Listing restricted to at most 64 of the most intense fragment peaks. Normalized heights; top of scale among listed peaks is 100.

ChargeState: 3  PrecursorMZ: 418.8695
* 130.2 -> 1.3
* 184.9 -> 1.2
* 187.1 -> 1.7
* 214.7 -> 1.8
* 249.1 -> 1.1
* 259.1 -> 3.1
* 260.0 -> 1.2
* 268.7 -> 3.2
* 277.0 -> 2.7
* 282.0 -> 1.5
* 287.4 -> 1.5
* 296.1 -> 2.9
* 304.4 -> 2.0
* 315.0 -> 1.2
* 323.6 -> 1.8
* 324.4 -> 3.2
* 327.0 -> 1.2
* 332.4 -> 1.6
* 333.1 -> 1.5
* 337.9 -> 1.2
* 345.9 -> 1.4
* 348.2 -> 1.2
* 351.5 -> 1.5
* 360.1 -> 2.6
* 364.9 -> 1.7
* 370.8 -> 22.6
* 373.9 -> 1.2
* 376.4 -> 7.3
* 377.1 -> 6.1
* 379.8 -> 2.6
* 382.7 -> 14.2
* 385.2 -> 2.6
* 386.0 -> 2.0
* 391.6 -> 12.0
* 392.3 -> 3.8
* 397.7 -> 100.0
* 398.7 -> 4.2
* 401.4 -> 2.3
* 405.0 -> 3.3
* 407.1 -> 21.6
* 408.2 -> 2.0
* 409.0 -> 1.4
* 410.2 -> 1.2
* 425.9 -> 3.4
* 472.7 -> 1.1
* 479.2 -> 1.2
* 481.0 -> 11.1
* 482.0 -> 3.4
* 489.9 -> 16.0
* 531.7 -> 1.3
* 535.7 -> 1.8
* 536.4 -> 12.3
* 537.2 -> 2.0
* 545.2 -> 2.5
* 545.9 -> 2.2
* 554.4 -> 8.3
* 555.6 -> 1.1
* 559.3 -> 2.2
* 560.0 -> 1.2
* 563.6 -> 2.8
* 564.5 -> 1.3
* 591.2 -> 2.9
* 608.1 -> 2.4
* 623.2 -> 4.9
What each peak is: b2-H2O (259.1) | y5++ (268.7) | b2 (277.0) | a3 (377.1) | b3 (405.0) | y7++ (425.9) | y8++ (489.9) | y5 (536.4) | y5 13C (537.2) | y9++ (554.4) | b4 (591.2)
Peptide: M(ox)EQWQGFKGK, 99%
Formula: C56H83N15O16S
Error: +0.3 ppm
Intensity explained: 19%
Protein match: Formate acetyltransferase (C8U37_10827, A0A2T5IKY9)
Position in protein: 1-10
Stretches of unproven order: G6-K10

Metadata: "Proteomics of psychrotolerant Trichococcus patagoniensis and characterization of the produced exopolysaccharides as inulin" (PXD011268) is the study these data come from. Sample origin: Trichococcus patagoniensis. Experimental condition: strain: DSM 18806T; material: cells; treatment: growth at 30 °C; extract: French press lysate, in-gel tryptic digest; fraction: gel slice a. The proteins were cleaved with trypsin. Data were collected with CID fragmentation on LTQ Orbitrap. Fragments were measured at unit resolution, so match them within 0.5 m/z.